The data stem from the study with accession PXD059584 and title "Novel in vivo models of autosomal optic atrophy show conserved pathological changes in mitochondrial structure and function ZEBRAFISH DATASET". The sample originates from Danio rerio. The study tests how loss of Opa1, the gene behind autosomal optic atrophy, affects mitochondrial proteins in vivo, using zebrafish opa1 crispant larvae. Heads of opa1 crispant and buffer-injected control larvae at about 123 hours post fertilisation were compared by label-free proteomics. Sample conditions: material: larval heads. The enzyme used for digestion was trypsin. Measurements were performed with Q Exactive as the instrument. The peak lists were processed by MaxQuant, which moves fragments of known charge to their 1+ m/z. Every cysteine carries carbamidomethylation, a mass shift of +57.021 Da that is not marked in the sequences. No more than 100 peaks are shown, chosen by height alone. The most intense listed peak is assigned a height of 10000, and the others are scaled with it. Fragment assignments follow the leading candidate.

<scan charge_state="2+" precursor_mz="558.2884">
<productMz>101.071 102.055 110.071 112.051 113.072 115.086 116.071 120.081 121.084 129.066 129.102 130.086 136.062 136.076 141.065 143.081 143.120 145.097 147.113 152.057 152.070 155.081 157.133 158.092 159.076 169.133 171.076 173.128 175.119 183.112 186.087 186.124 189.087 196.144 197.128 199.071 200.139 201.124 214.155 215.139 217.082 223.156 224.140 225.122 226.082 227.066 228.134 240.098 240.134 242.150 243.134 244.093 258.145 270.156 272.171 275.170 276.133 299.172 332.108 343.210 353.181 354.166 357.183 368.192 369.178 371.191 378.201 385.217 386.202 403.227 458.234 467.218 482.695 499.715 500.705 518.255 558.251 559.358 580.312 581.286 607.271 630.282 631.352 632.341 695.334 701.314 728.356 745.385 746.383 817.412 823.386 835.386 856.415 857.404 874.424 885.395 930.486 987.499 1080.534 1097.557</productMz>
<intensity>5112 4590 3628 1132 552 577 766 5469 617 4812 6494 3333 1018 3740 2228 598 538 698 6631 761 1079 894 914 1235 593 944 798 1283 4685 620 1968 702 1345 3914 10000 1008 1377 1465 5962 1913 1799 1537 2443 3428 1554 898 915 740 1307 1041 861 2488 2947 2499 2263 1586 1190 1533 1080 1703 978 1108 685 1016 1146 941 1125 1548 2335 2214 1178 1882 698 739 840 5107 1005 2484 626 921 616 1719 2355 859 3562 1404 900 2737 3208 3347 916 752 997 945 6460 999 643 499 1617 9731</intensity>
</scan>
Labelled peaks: {"147.113": "y_1", "275.170": "y_2", "403.227": "y_3", "518.255": "y_4", "745.385": "y_6", "874.424": "y_7", "987.499": "y_8", "242.150": "b_2", "371.191": "b_3", "129.102": "y_1-H2O", "130.086": "y_1-NH3", "258.145": "y_2-NH3", "385.217": "y_3-H2O", "386.202": "y_3-NH3", "728.356": "y_6-NH3", "856.415": "y_7-H2O", "857.404": "y_7-NH3", "224.140": "b_2-H2O", "225.122": "b_2-NH3", "353.181": "b_3-H2O", "354.166": "b_3-NH3", "467.218": "b_4-H2O", "580.312": "b_5-H2O", "581.286": "b_5-NH3", "695.334": "b_6-H2O", "823.386": "b_7-H2O", "101.071": "a_1", "214.155": "a_2", "102.055": "immonium E"}
Ranking:
* QLENLDQQK: almost certain
Theoretical neutral mass: 1114.5619 Da; Matched intensity: 39%; Cleavages seen: 7 of 8; Source protein: V-type proton ATPase subunit H (atp6v1h, B0R0V8); Observed mass: 1114.562 Da